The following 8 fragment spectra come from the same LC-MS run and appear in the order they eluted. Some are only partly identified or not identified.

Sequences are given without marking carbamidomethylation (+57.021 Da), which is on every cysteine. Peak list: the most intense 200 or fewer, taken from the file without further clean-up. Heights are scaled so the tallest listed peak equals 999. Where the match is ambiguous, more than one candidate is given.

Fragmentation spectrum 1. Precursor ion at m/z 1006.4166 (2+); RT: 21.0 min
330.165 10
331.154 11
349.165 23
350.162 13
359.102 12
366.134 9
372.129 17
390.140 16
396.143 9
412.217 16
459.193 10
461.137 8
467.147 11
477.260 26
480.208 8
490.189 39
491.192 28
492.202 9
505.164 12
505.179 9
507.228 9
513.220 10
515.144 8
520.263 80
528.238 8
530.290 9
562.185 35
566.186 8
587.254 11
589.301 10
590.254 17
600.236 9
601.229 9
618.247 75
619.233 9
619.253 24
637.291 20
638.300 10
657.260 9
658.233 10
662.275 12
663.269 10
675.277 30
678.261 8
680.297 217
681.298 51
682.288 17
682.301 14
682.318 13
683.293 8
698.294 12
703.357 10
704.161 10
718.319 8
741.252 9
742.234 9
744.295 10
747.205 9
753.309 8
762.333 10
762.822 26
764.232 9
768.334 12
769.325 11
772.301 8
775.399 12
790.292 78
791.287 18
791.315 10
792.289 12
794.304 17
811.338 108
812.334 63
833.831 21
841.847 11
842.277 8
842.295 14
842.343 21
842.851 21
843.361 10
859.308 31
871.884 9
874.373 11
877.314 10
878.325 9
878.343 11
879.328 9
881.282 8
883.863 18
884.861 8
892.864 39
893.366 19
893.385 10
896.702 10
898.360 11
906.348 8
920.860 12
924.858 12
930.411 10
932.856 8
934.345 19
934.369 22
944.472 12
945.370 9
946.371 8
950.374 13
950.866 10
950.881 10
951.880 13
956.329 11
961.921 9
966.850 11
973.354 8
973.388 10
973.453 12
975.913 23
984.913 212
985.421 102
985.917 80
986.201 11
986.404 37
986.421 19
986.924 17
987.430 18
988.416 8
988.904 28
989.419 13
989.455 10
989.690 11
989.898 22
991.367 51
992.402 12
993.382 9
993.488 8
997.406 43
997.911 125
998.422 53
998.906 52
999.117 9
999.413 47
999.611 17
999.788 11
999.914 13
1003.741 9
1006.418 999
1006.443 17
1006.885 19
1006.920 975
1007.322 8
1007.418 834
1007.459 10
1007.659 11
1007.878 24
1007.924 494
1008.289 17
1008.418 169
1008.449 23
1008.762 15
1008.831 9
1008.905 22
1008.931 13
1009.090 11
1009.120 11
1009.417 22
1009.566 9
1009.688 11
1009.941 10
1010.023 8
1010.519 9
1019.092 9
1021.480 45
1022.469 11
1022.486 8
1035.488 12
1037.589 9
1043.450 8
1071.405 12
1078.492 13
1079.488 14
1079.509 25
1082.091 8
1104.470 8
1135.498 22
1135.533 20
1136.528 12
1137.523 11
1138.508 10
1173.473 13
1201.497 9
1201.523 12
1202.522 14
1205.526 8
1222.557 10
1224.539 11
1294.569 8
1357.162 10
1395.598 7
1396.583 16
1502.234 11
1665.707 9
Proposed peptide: IDTCQGDSGGPLMCK[Carbamyl]DSK
Estimated confidence: highly likely, 90%
Molecular formula: C78H130N24O32S3; Precursor error: -12.9 ppm; Share of listed intensity explained: 60%
Assigned peaks: b3 (330.17), y3-H2O (331.15), y3 (349.17), internal TCQ-H2O (372.13), internal TCQ (390.14), b4 (490.19), internal DTCQ (505.16), y4 (520.26), a5 (590.25), b5-H2O (600.24), b5-NH3 (601.23), b5 (618.25), b5 isotope (619.25), b6-H2O (657.26), b6-NH3 (658.23), y5-H2O (662.28), y5-NH3 (663.27), b6 (675.28), y5 (680.30), y5 isotope (681.30), y5 2nd isotope (682.30), y14-NH3++ (753.31), b7-H2O (772.30), b7 (790.29), y6-NH3 (794.30), y6 (811.34), y6 isotope (812.33), y15++ (841.85), y15++ isotope (842.34), y15++ 2nd isotope (842.85), b8-H2O (859.31), b8 (877.31), b8 isotope (878.33), b8 2nd isotope (879.33), y16-NH3++ (883.86), b17-NH3++ (924.86), b9 (934.37), b10-H2O (973.35), b10 (991.37), parent-H2O++ (997.41), parent-NH3++ (997.91), parent-NH3++ isotope (998.42), parent++ (1006.42), parent++ isotope (1006.92), parent++ 2nd isotope (1007.42), y8 (1021.48), y8 isotope (1022.49), b11-NH3 (1071.41), y9 (1078.49), y9 isotope (1079.49), y10 (1135.53), y10 isotope (1136.53), y10 2nd isotope (1137.52), b12 (1201.52), b12 isotope (1202.52), y11-NH3 (1205.53), y11 (1222.56)

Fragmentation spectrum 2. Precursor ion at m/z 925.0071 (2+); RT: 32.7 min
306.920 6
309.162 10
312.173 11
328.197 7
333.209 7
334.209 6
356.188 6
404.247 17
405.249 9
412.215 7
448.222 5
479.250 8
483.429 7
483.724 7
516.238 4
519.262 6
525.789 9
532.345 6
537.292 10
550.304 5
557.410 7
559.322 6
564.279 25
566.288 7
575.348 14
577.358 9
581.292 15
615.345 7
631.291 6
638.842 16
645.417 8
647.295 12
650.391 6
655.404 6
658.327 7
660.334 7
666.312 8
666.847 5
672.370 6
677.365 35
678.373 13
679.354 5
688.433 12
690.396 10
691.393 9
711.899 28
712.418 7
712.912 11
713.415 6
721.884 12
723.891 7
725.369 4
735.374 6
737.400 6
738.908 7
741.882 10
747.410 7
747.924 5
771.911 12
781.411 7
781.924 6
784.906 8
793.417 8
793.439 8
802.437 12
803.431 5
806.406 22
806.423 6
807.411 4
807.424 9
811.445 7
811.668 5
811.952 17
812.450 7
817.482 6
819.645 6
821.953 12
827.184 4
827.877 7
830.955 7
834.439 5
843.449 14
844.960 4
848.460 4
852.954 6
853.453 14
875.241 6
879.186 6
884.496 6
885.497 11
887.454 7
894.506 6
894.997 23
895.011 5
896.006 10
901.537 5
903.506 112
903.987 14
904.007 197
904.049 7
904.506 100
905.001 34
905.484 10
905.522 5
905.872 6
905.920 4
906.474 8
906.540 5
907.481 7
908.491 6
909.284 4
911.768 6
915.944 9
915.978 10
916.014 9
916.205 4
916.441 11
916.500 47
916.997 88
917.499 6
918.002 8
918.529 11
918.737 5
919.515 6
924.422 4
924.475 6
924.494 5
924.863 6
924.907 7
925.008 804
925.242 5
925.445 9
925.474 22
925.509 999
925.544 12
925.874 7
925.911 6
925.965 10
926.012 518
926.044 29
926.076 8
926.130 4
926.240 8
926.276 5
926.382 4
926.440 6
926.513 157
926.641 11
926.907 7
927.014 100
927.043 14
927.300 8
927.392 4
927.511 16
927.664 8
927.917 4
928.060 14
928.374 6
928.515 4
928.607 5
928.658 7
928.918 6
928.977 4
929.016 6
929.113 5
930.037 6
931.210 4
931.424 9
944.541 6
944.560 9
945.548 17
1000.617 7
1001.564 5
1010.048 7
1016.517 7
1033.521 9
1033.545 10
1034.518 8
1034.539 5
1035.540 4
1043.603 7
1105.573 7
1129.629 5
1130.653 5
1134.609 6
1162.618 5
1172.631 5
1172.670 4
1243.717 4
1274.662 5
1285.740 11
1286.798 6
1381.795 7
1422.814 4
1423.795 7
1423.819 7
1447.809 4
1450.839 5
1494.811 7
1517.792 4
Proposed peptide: LNQAHLEVQQLK[Carbamyl]ASVK
Estimated confidence: about even, 40%
Not ruled out: LNQAHIEVQQLK[Carbamyl]ASVK (about even, 40%); none of these (less likely, 20%)
Assigned peaks (best match): a3 (328.20), y3 (333.21), b3 (356.19), y4 (404.25), y4 isotope (405.25), b5 (564.28), y5 (575.35), b10++ (581.29), b6-NH3 (660.33), b6 (677.37), b6 isotope (678.37), y6 (688.43), y12++ (711.90), y13-NH3++ (738.91), y13++ (747.41), b14-H2O++ (793.42), b14++ (802.44), b7 (806.41), b7 isotope (807.41), y14++ (811.45), b15-NH3++ (843.45), b8-H2O (887.45), b8 (905.48), parent-H2O++ (916.01), parent-NH3++ (916.50), parent-NH3++ isotope (917.00), parent-NH3++ 2nd isotope (917.50), parent-NH3++ 3rd isotope (918.00), parent++ (925.01), y8 (944.56), b9-NH3 (1016.52), b9 (1033.55), y9 (1043.60), y10 (1172.67), b11 (1274.66), y11 (1285.74), y12 (1422.81), y12 isotope (1423.82)

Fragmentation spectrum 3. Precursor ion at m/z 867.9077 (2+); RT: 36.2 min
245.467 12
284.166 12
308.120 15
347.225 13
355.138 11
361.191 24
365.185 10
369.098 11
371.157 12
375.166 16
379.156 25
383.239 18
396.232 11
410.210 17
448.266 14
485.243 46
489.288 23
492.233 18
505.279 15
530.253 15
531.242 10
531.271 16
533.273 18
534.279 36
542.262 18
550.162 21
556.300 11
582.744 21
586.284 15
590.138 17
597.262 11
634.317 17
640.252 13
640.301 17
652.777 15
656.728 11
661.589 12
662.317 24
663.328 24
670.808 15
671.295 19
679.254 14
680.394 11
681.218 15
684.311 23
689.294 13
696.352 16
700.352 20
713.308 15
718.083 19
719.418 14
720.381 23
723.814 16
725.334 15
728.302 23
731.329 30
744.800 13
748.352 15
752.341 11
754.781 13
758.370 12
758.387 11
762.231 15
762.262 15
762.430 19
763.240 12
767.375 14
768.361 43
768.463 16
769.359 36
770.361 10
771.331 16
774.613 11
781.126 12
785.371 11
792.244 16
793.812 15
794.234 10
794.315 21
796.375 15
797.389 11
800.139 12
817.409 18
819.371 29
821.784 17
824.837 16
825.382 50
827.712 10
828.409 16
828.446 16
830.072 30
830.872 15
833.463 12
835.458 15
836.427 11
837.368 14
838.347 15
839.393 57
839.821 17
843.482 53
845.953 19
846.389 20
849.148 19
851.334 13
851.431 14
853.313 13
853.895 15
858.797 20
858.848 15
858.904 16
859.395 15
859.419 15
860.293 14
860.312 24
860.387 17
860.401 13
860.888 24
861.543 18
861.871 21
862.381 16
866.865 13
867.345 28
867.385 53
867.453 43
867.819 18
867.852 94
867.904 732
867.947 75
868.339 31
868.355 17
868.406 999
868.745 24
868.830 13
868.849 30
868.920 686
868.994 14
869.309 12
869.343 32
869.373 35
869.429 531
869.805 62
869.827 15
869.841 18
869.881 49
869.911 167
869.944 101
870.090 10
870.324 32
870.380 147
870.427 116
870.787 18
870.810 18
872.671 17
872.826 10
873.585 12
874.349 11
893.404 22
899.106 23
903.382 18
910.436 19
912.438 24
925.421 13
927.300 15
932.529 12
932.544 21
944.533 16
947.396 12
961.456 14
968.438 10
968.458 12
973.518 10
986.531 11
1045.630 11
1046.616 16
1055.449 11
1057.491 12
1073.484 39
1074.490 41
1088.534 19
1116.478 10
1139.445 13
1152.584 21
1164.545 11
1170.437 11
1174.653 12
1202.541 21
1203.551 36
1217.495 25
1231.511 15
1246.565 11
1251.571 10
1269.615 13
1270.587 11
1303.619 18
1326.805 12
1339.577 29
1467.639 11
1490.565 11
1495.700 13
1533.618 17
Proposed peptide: PGLQHEYAAPADYFR
Estimated confidence: highly likely, 90%
Molecular formula: C80H111N21O23; Precursor error: -8.8 ppm; Share of listed intensity explained: 18%
Assigned peaks: y3 (485.24), a5 (505.28), b5 (533.27), b6 (662.32), y5 (671.30), y12-H2O++ (725.33), y6 (768.36), y6 isotope (769.36), y6 2nd isotope (770.36), a7 (797.39), y14++ (819.37), b7 (825.38), y7 (839.39), parent-H2O++ (858.90), parent-NH3++ (859.40), parent++ (867.90), y8-NH3 (893.40), y8 (910.44), y9 (1073.48), y9 isotope (1074.49), y10 (1202.54), y11 (1339.58), y12 (1467.64)

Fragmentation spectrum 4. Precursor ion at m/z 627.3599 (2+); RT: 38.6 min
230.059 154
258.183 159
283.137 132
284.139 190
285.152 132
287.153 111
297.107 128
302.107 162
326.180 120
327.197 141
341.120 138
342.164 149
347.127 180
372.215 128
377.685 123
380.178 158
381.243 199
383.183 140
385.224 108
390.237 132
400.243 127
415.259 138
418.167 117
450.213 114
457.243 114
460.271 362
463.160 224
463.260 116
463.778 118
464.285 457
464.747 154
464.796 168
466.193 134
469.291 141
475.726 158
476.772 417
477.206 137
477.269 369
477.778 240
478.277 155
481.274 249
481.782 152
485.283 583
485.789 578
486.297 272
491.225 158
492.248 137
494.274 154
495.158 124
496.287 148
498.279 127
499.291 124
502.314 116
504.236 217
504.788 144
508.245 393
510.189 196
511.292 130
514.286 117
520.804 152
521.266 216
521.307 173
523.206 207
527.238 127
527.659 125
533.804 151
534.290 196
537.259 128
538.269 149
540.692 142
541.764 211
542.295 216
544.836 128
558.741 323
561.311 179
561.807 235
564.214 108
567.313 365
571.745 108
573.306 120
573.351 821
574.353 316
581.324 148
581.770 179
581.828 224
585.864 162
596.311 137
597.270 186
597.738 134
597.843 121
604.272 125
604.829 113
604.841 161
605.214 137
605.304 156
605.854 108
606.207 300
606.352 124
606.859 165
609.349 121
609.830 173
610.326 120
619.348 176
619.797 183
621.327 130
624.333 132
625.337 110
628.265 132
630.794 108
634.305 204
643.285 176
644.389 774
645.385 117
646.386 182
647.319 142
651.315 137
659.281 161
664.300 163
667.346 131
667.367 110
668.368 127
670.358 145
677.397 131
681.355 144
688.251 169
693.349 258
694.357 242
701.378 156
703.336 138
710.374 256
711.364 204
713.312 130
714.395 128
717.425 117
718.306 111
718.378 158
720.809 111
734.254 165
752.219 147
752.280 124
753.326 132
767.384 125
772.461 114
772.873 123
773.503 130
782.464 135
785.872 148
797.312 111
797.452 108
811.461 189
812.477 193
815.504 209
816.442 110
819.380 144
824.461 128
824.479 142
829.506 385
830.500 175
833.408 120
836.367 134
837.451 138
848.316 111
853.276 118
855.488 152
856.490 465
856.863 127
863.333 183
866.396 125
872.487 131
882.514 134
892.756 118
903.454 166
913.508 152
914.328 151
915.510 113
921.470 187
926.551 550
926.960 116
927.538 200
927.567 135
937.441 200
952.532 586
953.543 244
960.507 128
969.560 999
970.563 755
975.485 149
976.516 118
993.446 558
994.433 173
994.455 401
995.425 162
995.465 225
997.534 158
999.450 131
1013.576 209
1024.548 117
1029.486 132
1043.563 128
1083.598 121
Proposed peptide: unidentified

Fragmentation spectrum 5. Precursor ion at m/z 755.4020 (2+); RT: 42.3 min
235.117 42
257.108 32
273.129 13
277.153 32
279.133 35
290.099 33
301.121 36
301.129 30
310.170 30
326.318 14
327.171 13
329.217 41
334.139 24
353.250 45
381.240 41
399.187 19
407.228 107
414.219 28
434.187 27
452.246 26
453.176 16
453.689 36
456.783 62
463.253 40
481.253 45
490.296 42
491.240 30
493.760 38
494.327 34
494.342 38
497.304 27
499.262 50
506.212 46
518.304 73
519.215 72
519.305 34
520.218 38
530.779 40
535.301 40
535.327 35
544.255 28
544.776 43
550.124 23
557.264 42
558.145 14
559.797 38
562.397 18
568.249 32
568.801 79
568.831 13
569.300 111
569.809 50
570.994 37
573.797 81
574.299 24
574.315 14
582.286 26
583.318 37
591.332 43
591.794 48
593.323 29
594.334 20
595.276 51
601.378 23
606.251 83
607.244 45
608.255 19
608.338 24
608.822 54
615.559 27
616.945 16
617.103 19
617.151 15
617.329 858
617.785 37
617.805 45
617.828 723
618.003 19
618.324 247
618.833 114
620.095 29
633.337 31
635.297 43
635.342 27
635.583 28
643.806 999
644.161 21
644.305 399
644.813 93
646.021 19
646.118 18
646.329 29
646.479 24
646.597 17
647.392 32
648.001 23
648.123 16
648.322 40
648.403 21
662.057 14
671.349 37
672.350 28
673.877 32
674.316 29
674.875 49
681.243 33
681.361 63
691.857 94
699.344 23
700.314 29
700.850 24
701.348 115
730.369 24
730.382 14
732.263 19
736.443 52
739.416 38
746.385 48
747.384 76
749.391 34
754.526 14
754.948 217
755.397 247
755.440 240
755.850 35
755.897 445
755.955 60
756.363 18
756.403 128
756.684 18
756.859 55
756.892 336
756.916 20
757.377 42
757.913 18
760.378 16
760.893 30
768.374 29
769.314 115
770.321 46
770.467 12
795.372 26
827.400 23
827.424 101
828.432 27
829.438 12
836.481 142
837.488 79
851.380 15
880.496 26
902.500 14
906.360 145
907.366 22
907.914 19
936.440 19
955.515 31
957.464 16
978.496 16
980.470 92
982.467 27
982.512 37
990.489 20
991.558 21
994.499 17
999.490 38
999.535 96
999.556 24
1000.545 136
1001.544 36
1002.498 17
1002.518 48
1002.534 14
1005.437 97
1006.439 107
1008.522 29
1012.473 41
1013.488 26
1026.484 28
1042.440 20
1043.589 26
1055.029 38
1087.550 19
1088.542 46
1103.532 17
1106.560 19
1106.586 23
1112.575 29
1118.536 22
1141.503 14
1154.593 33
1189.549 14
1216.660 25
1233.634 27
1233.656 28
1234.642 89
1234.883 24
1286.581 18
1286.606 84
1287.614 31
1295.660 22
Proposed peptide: YIPHYTSLKPYK
Estimated confidence: almost certain, 99%
Molecular formula: C74H108N16O18; Precursor error: -8.8 ppm; Share of listed intensity explained: 26%
Assigned peaks: b2 (277.15), y2 (310.17), internal SLK (329.22), y3 (407.23), y4-NH3 (518.30), y4-NH3 isotope (519.31), y4 (535.33), y9-H2O++ (559.80), y9++ (568.80), y9++ isotope (569.30), y10-H2O++ (608.34), y10-NH3++ (608.82), y10++ (617.33), y10++ isotope (617.83), y10++ 2nd isotope (618.32), a5 (646.33), y11++ (673.88), b5 (674.32), internal PHYTSL (699.34), parent-H2O++ (746.39), b6-H2O (757.38), y7 (836.48), y7 isotope (837.49), b8-H2O (957.46), y8-NH3 (982.51), y8 (999.54), y10 (1233.66)

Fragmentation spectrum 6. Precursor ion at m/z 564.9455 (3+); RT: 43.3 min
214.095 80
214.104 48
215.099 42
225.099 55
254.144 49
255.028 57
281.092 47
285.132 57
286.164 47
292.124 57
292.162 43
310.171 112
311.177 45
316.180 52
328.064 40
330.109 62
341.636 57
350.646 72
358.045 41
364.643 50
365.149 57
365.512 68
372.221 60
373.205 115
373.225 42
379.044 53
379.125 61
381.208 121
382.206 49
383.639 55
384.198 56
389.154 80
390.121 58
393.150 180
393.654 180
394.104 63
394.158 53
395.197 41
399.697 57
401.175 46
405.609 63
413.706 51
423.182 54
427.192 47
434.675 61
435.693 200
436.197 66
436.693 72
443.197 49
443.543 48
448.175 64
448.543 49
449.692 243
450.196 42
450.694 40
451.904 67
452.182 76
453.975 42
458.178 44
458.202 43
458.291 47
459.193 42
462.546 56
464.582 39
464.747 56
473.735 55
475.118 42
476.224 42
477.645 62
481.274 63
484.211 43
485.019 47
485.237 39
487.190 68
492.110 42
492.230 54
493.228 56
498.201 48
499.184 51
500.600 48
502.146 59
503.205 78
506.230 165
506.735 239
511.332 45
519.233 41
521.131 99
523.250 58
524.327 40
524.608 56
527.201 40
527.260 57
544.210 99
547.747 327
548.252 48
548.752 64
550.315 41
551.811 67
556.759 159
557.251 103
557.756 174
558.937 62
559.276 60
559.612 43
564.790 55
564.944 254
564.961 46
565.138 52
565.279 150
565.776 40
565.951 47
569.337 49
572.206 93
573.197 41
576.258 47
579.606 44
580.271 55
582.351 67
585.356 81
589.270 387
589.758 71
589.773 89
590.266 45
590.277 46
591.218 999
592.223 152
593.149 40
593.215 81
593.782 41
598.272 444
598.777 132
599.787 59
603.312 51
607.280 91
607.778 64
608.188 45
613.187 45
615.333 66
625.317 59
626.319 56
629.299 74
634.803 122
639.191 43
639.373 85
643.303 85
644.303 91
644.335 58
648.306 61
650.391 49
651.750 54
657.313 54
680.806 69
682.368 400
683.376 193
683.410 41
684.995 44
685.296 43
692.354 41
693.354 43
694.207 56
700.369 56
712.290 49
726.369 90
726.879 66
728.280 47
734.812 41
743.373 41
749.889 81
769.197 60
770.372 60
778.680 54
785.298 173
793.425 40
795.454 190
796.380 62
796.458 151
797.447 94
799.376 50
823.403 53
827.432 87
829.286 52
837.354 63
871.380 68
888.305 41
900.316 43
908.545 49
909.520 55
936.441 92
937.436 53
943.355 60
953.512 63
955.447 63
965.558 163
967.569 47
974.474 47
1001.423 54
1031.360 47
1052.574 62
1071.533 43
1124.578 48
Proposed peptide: CVFS[Dehydrated]DHGLLTTVAYK
Estimated confidence: about even, 40%
Not ruled out: CVFSD[Dehydrated]HGLLTTVAYK (about even, 40%); none of these (less likely, 20%)
Assigned peaks (best match): y2-H2O (292.16), y2 (310.17), y2 isotope (311.18), b6++ (364.64), internal TTVA (373.21), y3 (381.21), b3-H2O (389.15), b7++ (393.15), b7++ isotope (393.65), b7++ 2nd isotope (394.16), b8++ (449.69), b8++ isotope (450.20), b8++ 2nd isotope (450.69), b4-H2O (458.18), b9++ (506.23), b10-H2O++ (547.75), b10-H2O++ isotope (548.25), b10-H2O++ 2nd isotope (548.75), y10++ (551.81), b10++ (556.76), parent-H2O+++ (558.94), parent-H2O+++ isotope (559.28), parent-H2O+++ 2nd isotope (559.61), parent+++ (564.94), parent+++ isotope (565.28), b5-H2O (573.20), b5 (591.22), b5 isotope (592.22), b11-H2O++ (598.27), b11-H2O++ isotope (598.78), b11++ (607.28), b11++ isotope (607.78), y6 (682.37), y6 isotope (683.38), b6 (728.28), b7 (785.30), y7 (795.45), y7 isotope (796.46), y8 (908.55), y9 (965.56)

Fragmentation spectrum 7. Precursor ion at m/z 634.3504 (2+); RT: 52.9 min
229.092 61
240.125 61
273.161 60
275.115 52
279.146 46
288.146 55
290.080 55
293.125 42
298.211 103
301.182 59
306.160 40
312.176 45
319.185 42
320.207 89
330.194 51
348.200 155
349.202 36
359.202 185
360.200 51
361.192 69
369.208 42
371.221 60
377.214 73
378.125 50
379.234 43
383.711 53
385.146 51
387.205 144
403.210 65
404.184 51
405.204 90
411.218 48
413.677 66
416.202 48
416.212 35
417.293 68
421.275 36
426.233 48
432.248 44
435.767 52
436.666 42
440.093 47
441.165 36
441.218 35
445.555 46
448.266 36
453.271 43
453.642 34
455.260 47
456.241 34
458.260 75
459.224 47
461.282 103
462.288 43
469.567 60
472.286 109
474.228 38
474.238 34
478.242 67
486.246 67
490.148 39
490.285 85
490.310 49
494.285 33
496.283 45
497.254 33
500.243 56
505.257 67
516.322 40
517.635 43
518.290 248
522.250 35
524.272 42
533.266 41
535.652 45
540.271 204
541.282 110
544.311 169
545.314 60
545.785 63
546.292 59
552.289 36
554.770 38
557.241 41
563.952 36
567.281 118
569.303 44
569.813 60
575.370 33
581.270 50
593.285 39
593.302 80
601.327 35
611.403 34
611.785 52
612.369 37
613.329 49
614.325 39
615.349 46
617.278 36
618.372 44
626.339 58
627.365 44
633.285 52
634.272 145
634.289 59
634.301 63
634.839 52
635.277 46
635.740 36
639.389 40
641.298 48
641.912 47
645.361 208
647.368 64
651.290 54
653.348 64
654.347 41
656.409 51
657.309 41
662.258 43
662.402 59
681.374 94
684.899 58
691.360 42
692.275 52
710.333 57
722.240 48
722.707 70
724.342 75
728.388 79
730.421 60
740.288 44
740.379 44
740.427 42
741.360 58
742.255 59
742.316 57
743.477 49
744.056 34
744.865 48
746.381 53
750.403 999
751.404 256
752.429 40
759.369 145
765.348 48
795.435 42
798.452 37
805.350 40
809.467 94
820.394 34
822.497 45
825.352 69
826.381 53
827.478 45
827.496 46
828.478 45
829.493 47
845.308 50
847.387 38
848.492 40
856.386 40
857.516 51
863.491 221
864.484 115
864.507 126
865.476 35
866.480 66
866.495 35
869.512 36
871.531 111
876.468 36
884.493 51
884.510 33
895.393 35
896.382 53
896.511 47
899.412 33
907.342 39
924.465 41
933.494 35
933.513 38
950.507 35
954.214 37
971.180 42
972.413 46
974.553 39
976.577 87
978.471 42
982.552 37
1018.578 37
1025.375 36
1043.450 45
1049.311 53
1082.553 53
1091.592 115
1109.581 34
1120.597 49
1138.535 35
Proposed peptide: FGSLLPIHPVTS
Estimated confidence: highly likely, 85%
Not ruled out: none of these (less likely, 15%)
Molecular formula: C60H94N14O16; Precursor error: -8.7 ppm; Share of listed intensity explained: 26%
Assigned peaks: y3 (306.16), internal PIH (348.20), internal PIH isotope (349.20), internal GSLL (371.22), a4 (377.21), b4-H2O (387.21), y4 (403.21), b4 (405.20), y8++ (432.25), internal LPIH (461.28), internal LPIH isotope (462.29), b5 (518.29), y5-H2O (522.25), y5 (540.27), b6 (615.35), internal PIHPVT (645.36), y6 (653.35), y6 isotope (654.35), y7 (750.40), y7 isotope (751.40), y8 (863.49), b8 (865.48), y9 (976.58)

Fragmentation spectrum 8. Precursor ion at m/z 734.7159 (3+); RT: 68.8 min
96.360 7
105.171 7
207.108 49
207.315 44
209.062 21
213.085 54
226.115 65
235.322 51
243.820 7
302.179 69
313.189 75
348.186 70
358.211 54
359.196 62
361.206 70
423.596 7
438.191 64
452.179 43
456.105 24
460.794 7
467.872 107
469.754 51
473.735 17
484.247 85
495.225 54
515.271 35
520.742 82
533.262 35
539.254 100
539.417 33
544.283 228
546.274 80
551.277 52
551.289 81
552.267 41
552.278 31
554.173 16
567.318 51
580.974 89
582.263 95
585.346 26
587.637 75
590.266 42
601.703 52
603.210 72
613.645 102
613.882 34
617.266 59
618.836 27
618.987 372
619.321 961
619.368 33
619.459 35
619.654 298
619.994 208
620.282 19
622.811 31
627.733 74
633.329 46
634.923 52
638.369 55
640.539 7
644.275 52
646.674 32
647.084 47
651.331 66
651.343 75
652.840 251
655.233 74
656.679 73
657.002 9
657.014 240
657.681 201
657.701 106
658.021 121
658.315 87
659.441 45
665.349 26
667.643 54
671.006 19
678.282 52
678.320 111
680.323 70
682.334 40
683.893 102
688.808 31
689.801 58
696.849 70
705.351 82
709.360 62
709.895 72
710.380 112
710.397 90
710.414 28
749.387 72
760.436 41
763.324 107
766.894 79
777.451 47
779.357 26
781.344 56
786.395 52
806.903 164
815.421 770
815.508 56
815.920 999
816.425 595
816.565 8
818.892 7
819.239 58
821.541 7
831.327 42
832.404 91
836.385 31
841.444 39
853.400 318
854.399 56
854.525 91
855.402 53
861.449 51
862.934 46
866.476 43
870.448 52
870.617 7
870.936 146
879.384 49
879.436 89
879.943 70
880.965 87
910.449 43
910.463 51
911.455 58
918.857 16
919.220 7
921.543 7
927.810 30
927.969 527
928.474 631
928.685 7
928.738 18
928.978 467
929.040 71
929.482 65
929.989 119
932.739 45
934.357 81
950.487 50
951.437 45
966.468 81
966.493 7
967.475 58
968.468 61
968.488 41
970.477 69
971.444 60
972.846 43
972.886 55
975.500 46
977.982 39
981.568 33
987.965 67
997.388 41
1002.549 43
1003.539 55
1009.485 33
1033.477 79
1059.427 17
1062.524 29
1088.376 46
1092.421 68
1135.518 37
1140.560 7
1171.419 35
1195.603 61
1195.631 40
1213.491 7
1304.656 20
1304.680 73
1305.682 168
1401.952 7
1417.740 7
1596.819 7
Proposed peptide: SFLPQPDLPQLIGNHWPSR
Estimated confidence: more likely than not, 75%
Not ruled out: none of these (less likely, 25%)
Assigned peaks: a2 (207.11), b3 (348.19), internal FLP (358.21), y3 (359.20), internal PQPD (438.19), internal PQPDL (551.28), internal PQPDL isotope (552.28), y16+++ (618.99), y11++ (652.84), y17+++ (656.68), y5 (682.33), y13++ (766.89), y6-NH3 (779.36), y14-NH3++ (806.90), y14++ (815.42), y14++ isotope (815.92), y14++ 2nd isotope (816.43), y7-NH3 (836.39), y7 (853.40), y7 isotope (854.40), y7 2nd isotope (855.40), y15-H2O++ (870.45), y15-NH3++ (870.94), y15++ (879.44), y15++ isotope (879.94), y16++ (927.97), y16++ isotope (928.47), y16++ 2nd isotope (928.98), y16++ 3rd isotope (929.48), y8 (966.49), y17-H2O++ (975.50), y9-NH3 (1062.52), y11 (1304.68), y12 (1417.74)

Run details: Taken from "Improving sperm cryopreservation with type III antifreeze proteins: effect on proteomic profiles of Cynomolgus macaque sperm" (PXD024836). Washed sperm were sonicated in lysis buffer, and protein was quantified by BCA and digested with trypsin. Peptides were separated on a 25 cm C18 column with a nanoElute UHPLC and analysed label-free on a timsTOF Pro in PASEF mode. Protease for the digest: trypsin. Measured on timsTOF Pro.